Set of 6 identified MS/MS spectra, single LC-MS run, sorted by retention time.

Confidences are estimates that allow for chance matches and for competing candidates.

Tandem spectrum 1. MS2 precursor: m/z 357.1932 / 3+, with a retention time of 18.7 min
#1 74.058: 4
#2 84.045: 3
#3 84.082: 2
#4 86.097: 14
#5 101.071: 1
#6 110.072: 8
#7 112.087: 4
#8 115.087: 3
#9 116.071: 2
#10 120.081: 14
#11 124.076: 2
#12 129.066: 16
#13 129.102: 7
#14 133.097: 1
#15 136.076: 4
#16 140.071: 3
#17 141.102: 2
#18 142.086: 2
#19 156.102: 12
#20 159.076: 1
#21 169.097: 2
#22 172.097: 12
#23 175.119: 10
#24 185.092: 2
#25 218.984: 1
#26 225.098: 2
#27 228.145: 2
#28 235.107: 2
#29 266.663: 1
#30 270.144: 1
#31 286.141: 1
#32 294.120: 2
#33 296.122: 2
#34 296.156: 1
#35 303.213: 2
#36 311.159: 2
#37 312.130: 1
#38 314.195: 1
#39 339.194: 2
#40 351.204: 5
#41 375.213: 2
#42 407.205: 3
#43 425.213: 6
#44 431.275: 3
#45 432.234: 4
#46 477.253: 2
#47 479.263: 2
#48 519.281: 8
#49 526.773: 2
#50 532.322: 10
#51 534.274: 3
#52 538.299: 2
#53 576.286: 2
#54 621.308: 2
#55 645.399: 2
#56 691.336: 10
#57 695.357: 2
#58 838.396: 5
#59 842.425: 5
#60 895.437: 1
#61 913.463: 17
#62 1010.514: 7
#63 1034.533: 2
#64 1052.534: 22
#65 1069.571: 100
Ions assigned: 112.087 -> immonium R-NH3; 120.081 -> immonium F; 136.076 -> immonium Y; 175.119 -> y1; 228.145 -> b2; 311.159 -> y5-NH3^2; 314.195 -> y2-NH3; 375.213 -> b3; 432.234 -> b4; 477.253 -> y3-NH3; 534.274 -> y4-NH3; 576.286 -> b6; 621.308 -> y5-NH3; 695.357 -> y6; 842.425 -> y7; 913.463 -> y8
Top candidate: RAFGSGYRR, 0.99
Mods: none
Elemental formula: C46H72N18O12
Matched intensity: 20%
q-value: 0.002
Measured neutral mass: 1068.558 Da
Probable co-eluting peptide: HSSLLTQKR (3+), giving 225.098 -> b2; 303.213 -> y2; 312.130 -> b3; 425.213 -> b4; 431.275 -> y3; 532.322 -> y4; 538.299 -> b5; 645.399 -> y5

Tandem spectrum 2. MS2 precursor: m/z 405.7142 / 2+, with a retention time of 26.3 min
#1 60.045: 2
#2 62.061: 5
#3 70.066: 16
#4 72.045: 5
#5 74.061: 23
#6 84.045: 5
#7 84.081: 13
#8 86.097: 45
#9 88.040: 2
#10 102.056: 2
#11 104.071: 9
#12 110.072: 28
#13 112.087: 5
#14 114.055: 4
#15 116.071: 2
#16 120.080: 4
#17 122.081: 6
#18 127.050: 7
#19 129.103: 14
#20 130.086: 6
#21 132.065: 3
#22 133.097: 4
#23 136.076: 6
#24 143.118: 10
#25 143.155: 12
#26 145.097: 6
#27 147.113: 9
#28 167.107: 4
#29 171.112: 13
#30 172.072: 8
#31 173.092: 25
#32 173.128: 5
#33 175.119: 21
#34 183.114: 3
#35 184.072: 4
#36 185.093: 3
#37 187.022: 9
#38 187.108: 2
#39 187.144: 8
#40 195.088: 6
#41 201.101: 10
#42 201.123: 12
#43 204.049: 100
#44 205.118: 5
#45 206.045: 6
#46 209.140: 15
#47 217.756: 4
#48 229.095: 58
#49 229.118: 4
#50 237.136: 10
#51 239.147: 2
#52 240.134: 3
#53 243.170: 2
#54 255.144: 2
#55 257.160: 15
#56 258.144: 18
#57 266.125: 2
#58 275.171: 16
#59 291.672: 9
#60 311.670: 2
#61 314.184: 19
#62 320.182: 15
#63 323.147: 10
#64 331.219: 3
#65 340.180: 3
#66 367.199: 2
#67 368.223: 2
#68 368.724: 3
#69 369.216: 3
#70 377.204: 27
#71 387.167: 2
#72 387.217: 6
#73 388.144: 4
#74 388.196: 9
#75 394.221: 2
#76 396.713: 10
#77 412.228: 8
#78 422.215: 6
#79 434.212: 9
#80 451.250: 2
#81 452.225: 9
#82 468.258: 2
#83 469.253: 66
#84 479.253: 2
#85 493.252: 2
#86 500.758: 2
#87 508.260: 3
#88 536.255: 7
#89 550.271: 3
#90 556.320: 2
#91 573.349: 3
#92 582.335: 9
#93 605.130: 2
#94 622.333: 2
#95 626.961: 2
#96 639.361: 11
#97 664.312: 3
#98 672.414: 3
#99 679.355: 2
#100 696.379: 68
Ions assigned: 84.045 -> immonium Q-NH3; 84.081 -> immonium K-NH3; 86.097 -> immonium L/I; 110.072 -> immonium H; 129.103 -> y1-H2O; 130.086 -> y1-NH3; 143.118 -> int(GI-CO); 147.113 -> y1; 171.112 -> int(GI); 172.072 -> b3; 195.088 -> int(GH); 229.095 -> b4; 257.160 -> y2-H2O; 258.144 -> y2-NH3; 266.125 -> int(HQ); 275.171 -> y2; 291.672 -> y5^2; 311.670 -> y6-NH3^2; 320.182 -> y6^2; 323.147 -> int(GHQ); 340.180 -> y7-NH3^2; 377.204 -> y8^2; 394.221 -> y3-H2O; 396.713 -> precursor-H2O^2; 412.228 -> y3; 452.225 -> y4-NH3; 469.253 -> y4; 508.260 -> a7; 536.255 -> b7; 582.335 -> y5; 622.333 -> y6-NH3; 639.361 -> y6; 664.312 -> b8; 679.355 -> y7-NH3; 696.379 -> y7
Top candidate: GGGGIGHQK, 0.99
Mods: none
Elemental formula: C33H55N13O11
Matched intensity: 53%
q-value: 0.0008
Measured neutral mass: 809.414 Da

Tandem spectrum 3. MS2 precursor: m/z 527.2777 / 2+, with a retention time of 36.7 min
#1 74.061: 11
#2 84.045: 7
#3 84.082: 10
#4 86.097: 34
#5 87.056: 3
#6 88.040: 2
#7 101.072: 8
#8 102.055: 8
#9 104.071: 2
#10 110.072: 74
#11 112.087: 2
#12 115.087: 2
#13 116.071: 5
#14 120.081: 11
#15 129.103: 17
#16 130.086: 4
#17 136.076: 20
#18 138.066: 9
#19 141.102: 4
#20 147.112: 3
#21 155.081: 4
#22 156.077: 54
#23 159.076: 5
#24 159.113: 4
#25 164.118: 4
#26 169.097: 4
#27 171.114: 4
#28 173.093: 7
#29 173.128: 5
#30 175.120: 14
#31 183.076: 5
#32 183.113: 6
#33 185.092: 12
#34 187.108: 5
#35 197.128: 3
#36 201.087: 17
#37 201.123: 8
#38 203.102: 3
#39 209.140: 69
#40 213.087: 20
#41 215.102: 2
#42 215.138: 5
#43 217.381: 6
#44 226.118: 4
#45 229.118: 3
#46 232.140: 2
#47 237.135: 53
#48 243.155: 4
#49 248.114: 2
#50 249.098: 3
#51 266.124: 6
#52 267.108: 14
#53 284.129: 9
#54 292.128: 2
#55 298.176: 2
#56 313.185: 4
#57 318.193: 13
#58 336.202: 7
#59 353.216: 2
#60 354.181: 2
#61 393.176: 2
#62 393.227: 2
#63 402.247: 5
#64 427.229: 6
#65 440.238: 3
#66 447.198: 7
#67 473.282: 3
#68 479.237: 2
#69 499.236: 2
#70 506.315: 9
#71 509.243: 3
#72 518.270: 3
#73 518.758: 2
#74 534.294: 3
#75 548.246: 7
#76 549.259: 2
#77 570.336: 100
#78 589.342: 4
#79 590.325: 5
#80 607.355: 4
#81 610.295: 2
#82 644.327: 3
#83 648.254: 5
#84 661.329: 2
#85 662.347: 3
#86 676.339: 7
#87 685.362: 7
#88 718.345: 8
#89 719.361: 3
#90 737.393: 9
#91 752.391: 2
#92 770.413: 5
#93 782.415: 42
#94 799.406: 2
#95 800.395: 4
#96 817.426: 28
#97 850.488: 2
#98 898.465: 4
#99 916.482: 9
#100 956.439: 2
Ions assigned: 74.061 -> immonium T; 84.045 -> immonium Q-NH3; 86.097 -> immonium L/I; 101.072 -> immonium Q; 110.072 -> immonium H; 136.076 -> immonium Y; 138.066 -> y1-H2O; 156.077 -> y1; 171.114 -> int(GI); 197.128 -> int(IT-H2O); 209.140 -> a2; 215.138 -> int(IT); 237.135 -> b2; 266.124 -> y2-H2O; 267.108 -> y2-NH3; 292.128 -> int(YQ); 318.193 -> b3-H2O; 336.202 -> b3; 393.176 -> int(TYQ); 393.227 -> b4; 447.198 -> y3; 506.315 -> b5; 518.270 -> precursor-H2O^2; 518.758 -> precursor-NH3^2; 548.246 -> y4; 589.342 -> b6-H2O; 607.355 -> b6; 661.329 -> y5; 718.345 -> y6; 770.413 -> b7; 799.406 -> y7-H2O; 800.395 -> y7-NH3; 817.426 -> y7; 898.465 -> b8; 916.482 -> y8
Top candidate: HVVGITYQH, 0.99
Mods: none
Elemental formula: C48H72N14O13
Matched intensity: 52%
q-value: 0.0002
Measured neutral mass: 1052.541 Da

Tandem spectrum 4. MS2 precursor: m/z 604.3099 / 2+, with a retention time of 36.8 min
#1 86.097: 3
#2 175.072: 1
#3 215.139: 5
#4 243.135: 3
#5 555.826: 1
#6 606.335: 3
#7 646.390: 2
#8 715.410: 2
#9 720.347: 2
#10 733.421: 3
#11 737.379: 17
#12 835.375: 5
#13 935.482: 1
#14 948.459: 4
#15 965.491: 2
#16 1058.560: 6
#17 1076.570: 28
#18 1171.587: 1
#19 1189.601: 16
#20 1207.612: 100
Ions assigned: 86.097 -> immonium L/I; 215.139 -> a2; 243.135 -> b2; 720.347 -> y6-NH3; 737.379 -> y6; 835.375 -> y7-NH3; 948.459 -> y8-NH3; 965.491 -> y8; 1058.560 -> b9; 1207.612 -> precursor
Top candidate: EIIDSSTRRM, 0.90
Mods: none
Elemental formula: C48H86N16O18S
Matched intensity: 72%
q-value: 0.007
Measured neutral mass: 1206.605 Da

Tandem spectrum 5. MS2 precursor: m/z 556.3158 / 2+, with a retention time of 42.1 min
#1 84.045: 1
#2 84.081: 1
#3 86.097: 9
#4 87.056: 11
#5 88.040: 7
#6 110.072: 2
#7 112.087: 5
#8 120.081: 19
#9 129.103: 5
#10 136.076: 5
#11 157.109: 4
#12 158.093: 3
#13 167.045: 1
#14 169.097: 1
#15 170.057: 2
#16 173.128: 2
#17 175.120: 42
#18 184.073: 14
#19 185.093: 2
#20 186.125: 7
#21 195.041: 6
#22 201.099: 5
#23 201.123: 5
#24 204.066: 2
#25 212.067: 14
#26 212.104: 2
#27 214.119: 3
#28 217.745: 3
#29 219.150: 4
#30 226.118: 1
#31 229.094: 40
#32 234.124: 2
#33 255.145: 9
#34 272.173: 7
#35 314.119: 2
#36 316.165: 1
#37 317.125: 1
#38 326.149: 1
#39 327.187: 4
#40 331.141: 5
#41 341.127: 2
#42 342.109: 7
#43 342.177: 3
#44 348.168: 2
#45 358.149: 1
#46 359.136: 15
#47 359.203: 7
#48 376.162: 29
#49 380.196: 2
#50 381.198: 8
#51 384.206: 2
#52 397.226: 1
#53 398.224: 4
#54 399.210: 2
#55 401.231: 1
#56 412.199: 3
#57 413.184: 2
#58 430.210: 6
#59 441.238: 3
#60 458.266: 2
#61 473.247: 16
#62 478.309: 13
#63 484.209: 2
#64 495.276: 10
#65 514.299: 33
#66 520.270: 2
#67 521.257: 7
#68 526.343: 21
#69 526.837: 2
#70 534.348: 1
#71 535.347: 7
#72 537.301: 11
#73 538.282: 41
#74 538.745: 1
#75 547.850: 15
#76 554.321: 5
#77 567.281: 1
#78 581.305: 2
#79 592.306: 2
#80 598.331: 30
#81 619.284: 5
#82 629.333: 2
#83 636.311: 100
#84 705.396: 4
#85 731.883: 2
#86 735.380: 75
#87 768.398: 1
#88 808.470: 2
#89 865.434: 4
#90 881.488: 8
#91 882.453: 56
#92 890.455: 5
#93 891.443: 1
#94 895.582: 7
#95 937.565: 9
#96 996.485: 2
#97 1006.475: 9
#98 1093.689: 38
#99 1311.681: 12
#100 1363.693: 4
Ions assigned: 84.045 -> immonium E-H2O; 86.097 -> immonium L/I; 87.056 -> a1; 88.040 -> immonium D; 112.087 -> immonium R-NH3; 157.109 -> y1-H2O; 158.093 -> y1-NH3; 175.120 -> y1; 186.125 -> a2; 214.119 -> b2; 514.299 -> y4; 581.305 -> b5-NH3; 598.331 -> b5; 629.333 -> y5; 768.398 -> y6-NH3; 808.470 -> b7; 881.488 -> y7-NH3
Top candidate: NVIRDPIER, 0.98
Mods: none
Elemental formula: C47H82N16O15
Matched intensity: 18%
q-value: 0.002
Measured neutral mass: 1110.617 Da
Probable co-eluting peptide: NNFVYNSPR (2+), giving 229.094 -> b2; 272.173 -> y2; 359.203 -> y3; 376.162 -> b3; 473.247 -> y4; 636.311 -> y5; 735.380 -> y6; 882.453 -> y7

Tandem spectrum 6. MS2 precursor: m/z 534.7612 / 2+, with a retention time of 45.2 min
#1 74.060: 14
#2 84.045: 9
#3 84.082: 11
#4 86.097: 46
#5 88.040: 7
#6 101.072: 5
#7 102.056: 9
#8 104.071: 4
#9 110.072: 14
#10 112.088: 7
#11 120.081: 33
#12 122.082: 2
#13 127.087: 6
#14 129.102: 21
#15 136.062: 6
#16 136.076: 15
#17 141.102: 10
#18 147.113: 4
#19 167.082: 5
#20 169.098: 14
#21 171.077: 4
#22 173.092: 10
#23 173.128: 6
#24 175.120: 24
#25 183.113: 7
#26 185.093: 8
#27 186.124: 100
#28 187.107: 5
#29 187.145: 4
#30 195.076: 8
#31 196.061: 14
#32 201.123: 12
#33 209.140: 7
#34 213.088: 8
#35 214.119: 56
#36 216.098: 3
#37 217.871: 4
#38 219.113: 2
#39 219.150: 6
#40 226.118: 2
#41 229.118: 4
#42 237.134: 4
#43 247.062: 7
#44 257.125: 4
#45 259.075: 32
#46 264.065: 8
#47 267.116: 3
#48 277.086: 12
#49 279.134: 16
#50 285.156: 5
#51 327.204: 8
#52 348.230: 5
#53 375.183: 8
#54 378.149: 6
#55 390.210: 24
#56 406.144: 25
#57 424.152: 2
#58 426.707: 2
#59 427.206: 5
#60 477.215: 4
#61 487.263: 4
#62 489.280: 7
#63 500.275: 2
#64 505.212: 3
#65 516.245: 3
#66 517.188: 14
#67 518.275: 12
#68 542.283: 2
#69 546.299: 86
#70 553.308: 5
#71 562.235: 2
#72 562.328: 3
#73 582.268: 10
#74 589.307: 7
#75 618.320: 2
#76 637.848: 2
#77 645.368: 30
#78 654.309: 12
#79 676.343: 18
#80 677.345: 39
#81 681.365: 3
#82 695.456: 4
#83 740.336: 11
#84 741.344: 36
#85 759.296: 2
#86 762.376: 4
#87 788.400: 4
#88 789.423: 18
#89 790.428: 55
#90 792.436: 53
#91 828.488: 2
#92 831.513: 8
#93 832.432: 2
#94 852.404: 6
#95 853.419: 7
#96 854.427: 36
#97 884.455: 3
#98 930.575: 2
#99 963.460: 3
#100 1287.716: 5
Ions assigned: 84.045 -> immonium E-H2O; 102.056 -> a1; 112.088 -> immonium R-NH3; 120.081 -> immonium F; 175.120 -> y1; 213.088 -> b2-CH4SO; 214.119 -> int(GVG); 216.098 -> int(GAS); 259.075 -> b2-H2O; 277.086 -> b2; 285.156 -> int(GVGA); 390.210 -> y4; 406.144 -> b3-H2O; 424.152 -> b3; 489.280 -> y5; 505.212 -> b4-H2O; 516.245 -> b5-CH4SO; 546.299 -> y6; 562.235 -> b5-H2O; 645.368 -> y7; 792.436 -> y8
Top candidate: EM(+15.99)FVGVGASR, 0.99
Mods: oxidation on M2
Elemental formula: C45H73N13O15S
Matched intensity: 35%
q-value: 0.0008
Measured neutral mass: 1067.508 Da

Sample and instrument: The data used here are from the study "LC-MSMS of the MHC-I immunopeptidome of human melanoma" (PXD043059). organism=Homo sapiens. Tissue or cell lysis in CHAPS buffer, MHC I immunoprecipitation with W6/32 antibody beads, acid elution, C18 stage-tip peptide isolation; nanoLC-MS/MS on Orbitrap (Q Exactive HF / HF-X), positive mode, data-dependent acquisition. Sample details: extract: MHC class I immunoprecipitated peptides. The workflow contained no protease digestion step.